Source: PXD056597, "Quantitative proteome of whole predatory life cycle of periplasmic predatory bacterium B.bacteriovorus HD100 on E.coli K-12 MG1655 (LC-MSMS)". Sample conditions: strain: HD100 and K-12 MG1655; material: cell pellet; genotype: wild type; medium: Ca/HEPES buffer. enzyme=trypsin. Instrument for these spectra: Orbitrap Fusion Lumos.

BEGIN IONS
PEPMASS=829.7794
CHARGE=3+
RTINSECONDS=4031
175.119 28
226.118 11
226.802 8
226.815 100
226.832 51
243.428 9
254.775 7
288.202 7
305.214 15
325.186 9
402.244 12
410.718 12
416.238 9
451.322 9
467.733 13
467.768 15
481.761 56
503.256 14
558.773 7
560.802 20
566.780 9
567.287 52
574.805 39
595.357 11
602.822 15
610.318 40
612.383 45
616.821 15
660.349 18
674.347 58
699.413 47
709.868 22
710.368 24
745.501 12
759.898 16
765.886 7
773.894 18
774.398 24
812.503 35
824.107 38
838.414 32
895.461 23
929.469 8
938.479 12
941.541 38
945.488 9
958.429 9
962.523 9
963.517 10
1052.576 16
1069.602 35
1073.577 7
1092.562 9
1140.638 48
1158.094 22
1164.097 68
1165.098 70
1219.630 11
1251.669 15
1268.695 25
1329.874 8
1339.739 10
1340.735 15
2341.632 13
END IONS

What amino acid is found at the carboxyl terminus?
That is arginine (R).

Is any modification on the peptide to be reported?
Yes. What should be reported: a TMTpro tag on the N-terminus.

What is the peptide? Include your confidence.
(tmtpro)-RQNQMWAQAQELSPQVIR - 99%

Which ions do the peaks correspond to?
{"y1": 175.119, "y2": 288.202, "y5": 612.383, "y6": 699.413, "y7": 812.503, "y8": 941.541, "y9": 1069.602, "y10": 1140.638, "y11": 1268.695, "y12": 1339.739, "b4++": 416.238, "b5": 962.523, "b5++": 481.761, "b6++": 574.805, "b7": 1219.630, "b7++": 610.318, "b8++": 674.347, "b9++": 709.868, "b10++": 773.894, "b11++": 838.414, "b13++": 938.479, "y5-NH3": 595.357, "y9-NH3": 1052.576, "y11-NH3": 1251.669, "b5-NH3": 945.488, "b13-H2O++": 929.469, "p-NH3+++": 824.107, "internal PQ": 226.118, "internal PQV": 325.186, "cleaved tag": 305.214, "b9++ isotope": 710.368, "b10++ isotope": 774.398, "y12 isotope": 1340.735}